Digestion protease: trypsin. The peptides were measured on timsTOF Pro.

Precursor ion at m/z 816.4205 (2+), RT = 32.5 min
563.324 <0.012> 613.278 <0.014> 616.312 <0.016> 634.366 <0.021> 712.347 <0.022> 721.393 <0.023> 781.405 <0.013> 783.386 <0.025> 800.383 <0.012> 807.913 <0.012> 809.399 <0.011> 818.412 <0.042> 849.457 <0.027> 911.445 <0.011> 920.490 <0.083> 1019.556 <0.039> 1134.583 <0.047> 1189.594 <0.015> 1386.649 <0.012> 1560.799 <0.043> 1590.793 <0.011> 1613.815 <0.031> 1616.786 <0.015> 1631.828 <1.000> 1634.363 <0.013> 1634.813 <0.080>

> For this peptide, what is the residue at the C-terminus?
Arginine, written R.

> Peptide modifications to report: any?
Negative.

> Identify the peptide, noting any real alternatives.
* APESLDVAQSAFQLR (0.99)

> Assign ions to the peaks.
y4 563.324
y5 634.366
y6 721.393
y7 849.457
y8 920.490
y9 1019.556
y10 1134.583
y14 1560.799
b6 613.278
b7 712.347
b8 783.386
b9 911.445
precursor-NH3++ 807.913
precursor 1631.828

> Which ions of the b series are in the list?
b6, b7, b8 and b9.

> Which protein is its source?
O-methyltransferase C-terminal domain-containing protein (PDIGIT_LOCUS1693, A0A9W4XQ87), residues 184 to 198.